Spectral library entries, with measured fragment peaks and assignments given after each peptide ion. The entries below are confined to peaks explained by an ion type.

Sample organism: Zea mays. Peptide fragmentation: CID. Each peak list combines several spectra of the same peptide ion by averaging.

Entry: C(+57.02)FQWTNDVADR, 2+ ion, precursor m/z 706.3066
280.10 37 a2
308.10 21 b2
361.18 16 y3
436.16 58 b3
460.25 16 y4
543.74 18 y9-18^2
552.75 11 y9^2
575.27 19 y5
622.23 17 b4
689.31 47 y6
697.30 15 prec-18^2
697.79 26 prec-17^2
698.29 26 prec-17^2 13C
723.28 9 b5
790.36 100 y7
959.41 7 y8-17
976.44 98 y8
1087.47 19 y9-17
1104.49 46 y9
1251.56 4 y10
Posterior probability: 99%

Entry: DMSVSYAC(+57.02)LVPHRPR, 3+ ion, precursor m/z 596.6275
219.08 8 a2
247.07 6 b2
316.09 9 b3-18
517.78 8 y8^2
553.30 10 y9^2
590.61 6 prec-18^3
634.83 24 y10^2
645.35 10 y5-17
662.37 9 y5
678.34 99 y11^2
727.88 39 y12^2
762.39 8 y13-18^2
762.87 6 y13-17^2
771.39 100 y13^2
Posterior probability: 99%

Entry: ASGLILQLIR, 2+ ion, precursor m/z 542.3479
258.14 4 SGL internal
284.19 4 GLI internal
288.20 4 y2
301.18 12 a4
329.18 12 b4
371.22 3 SGLI internal
401.28 7 y3
414.26 6 a5
442.26 6 b5
512.31 4 y4-17
529.34 35 y4
533.34 2 prec-18^2
555.34 3 b6
625.39 4 y5-17
642.42 100 y5
683.40 3 b7
755.50 82 y6
796.48 3 b8
868.58 8 y7
925.61 28 y8
1012.64 4 y9
Posterior probability: 99%